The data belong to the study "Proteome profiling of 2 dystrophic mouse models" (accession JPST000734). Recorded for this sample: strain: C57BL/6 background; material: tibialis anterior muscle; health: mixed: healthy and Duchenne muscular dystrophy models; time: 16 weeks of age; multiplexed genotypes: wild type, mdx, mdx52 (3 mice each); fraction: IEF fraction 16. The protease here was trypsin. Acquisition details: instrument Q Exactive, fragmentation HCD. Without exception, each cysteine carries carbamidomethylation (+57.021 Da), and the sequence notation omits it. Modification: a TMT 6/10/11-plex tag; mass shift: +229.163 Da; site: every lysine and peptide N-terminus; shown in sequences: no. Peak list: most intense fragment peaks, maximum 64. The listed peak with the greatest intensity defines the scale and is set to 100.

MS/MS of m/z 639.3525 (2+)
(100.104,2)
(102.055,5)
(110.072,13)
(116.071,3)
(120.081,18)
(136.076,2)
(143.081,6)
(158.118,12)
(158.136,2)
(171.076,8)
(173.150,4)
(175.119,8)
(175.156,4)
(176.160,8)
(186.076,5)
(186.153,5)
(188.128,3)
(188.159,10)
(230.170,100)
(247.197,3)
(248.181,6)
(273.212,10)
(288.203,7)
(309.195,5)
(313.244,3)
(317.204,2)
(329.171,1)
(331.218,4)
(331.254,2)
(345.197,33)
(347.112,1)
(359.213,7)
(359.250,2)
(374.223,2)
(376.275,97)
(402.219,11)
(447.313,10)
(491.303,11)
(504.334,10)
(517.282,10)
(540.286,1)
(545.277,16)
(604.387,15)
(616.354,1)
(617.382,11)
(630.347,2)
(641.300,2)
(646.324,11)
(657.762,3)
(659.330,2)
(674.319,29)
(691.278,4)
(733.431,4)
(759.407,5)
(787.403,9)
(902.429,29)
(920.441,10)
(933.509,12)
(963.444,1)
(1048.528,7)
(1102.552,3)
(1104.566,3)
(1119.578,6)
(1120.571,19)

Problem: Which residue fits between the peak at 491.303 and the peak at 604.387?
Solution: Peak-to-peak difference 113.084; matches leucine or isoleucine (L/I), residue mass 113.084.

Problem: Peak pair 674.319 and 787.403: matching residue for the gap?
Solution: The step is 113.084; leucine or isoleucine (L/I) has residue mass 113.084 and matches it.

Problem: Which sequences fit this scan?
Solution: DGE(+14.02)EIDK [90%]

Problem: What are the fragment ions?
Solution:
102.055: immonium E
230.170: cleaved tag
317.204: a1+
345.197: b1+
359.250: y1-NH3+
374.223: a2+
376.275: y1+
402.219: b2+
491.303: y2+
517.282: a3+
545.277: b3+
604.387: y3+
630.347: p-H2O++
646.324: a4+
674.319: b4+
733.431: y4+
759.407: a5+
787.403: b5+
902.429: b6+
933.509: y6+